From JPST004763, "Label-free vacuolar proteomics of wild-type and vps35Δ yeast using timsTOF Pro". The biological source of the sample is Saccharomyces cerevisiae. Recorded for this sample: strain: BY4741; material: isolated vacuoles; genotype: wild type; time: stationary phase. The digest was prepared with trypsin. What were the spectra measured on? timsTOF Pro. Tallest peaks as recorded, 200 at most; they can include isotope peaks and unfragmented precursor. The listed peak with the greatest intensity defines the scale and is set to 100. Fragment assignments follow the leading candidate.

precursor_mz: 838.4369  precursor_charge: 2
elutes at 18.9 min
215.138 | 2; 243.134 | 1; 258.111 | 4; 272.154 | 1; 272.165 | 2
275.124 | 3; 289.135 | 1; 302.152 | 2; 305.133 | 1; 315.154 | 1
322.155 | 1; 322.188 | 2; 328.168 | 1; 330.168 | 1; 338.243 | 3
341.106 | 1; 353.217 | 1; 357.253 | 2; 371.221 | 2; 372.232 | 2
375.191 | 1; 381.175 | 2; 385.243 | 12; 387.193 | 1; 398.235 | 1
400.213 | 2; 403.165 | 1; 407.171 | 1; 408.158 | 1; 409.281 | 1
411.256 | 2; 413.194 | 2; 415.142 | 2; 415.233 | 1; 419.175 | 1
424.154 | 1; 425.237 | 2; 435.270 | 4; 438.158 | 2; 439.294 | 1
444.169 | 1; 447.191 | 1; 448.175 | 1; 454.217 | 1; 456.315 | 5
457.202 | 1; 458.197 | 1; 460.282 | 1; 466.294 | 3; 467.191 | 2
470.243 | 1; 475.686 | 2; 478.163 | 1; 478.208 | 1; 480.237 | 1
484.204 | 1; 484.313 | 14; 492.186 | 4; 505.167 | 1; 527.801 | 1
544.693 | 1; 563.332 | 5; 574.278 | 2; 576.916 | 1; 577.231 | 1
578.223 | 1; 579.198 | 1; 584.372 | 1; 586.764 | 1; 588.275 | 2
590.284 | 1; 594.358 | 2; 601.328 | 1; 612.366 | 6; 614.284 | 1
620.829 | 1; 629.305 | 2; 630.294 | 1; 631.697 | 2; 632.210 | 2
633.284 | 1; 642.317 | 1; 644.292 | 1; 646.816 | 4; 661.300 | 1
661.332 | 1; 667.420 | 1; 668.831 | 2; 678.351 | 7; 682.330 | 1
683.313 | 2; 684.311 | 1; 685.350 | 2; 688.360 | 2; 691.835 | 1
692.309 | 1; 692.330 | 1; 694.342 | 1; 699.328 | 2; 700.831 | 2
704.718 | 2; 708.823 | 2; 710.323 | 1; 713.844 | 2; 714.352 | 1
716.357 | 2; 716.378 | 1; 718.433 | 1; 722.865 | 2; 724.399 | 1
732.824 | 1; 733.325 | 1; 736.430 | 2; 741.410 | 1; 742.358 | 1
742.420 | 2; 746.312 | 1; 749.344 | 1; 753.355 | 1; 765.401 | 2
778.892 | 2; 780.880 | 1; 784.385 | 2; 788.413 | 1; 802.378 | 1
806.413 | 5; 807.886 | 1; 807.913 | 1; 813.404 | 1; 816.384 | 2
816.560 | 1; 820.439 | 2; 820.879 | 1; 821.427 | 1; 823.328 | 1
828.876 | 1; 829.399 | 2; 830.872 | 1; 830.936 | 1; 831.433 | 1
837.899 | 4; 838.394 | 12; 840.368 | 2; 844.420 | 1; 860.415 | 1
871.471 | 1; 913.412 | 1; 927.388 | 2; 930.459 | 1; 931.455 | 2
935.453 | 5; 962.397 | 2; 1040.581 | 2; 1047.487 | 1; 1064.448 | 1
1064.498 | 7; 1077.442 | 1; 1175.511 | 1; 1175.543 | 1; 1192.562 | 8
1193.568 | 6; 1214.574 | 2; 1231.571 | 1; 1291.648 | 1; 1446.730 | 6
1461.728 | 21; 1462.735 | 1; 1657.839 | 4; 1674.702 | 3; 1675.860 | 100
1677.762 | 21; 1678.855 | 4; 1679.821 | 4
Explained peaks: 322.188 y2, 435.270 y3, 563.332 y4, 678.351 y5, 806.413 y6, 935.453 y7, 1064.498 y8, 1192.562 y9, 1461.728 y12, 215.138 b2, 272.165 b3, 385.243 b4, 484.313 b5, 612.366 b6, 741.410 b7, 661.332 y5-NH3, 788.413 y6-H2O, 1047.487 y8-NH3, 1175.543 y9-NH3, 588.275 y9-NH3++, 694.342 y11-NH3++, 722.865 y12-NH3++, 778.892 y13-H2O++, 466.294 b5-H2O, 594.358 b6-H2O, 456.315 a5, 584.372 a6, 1675.860 parent, 1193.568 y9 isotope, 1462.735 y12 isotope
Candidate sequences:
1) TIGLVQEEQDQIFR (99%)
Theoretical neutral mass: 1674.8577 Da
Backbone bonds with an ion: 11 of 13
Observed mass: 1674.859 Da